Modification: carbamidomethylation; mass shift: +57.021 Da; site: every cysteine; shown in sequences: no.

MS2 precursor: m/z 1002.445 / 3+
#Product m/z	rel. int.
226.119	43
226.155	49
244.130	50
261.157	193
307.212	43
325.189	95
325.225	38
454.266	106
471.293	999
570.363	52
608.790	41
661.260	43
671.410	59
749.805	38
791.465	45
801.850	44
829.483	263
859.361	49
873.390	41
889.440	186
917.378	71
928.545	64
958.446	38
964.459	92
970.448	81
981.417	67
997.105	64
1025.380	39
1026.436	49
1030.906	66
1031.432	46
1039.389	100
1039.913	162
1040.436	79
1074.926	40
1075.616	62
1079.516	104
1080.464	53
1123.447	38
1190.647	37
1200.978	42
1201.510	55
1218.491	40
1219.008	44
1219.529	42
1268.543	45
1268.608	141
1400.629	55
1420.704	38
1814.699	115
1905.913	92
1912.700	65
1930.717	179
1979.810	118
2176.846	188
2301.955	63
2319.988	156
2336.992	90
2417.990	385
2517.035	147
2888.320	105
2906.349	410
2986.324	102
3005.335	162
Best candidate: KPVNYSQFDHS(ph)DSDDDFVSATVPLNK (90%); KPVNYSQFDHSDS(ph)DDDFVSATVPLNK (5%)
Same sequence; the site is what is uncertain.
PTMs: phosphorylation on S11 | Molecular formula: C128H190N33O49P | Calculated mass: 3004.3128 Da | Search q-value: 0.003 | Protein: RAD51-associated protein 1 (RAD51AP1, Q96B01) | Location: 9-34 | Protein's organism: Homo sapiens | Observed mass: 3004.313 Da | Order taken from the database: K1-P2, N4-D9, S11-D12, S19-A20, P23-L24, N25-K26
Peak identities, assuming the first: {"b2": 226.16, "y2-NH3": 244.13, "y2": 261.16, "b3-H2O": 307.21, "int(PLN)": 325.19, "b3": 325.23, "y4-NH3": 454.27, "y4": 471.29, "y5": 570.36, "b10^2+": 608.79, "y6": 671.41, "b12^2+": 749.81, "b14-H3PO4^2+": 801.85, "y8": 829.48, "b15-H3PO4^2+": 859.36, "y9": 928.55, "b17^2+": 1039.39, "y10": 1075.62, "b9": 1079.52, "b19-H2O^2+": 1123.45, "y11": 1190.65, "b21^2+": 1218.49, "b12-H3PO4": 1400.63, "y13": 1420.70, "b16-H2O": 1912.70, "b16": 1930.72, "b17-H3PO4": 1979.81, "b18": 2176.85, "b22-H2O": 2517.04, "precursor": 3005.34}

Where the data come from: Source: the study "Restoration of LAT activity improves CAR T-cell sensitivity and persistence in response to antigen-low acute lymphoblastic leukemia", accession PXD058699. Species: Homo sapiens. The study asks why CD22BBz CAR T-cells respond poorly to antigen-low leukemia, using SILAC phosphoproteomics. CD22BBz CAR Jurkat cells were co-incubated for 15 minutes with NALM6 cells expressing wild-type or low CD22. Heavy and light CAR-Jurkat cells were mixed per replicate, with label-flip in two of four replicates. Digested with trypsin. Instrument | Q Exactive HF-X. These are deconvoluted peaks, so an ion of higher charge, the precursor included, can appear at its 1+ m/z.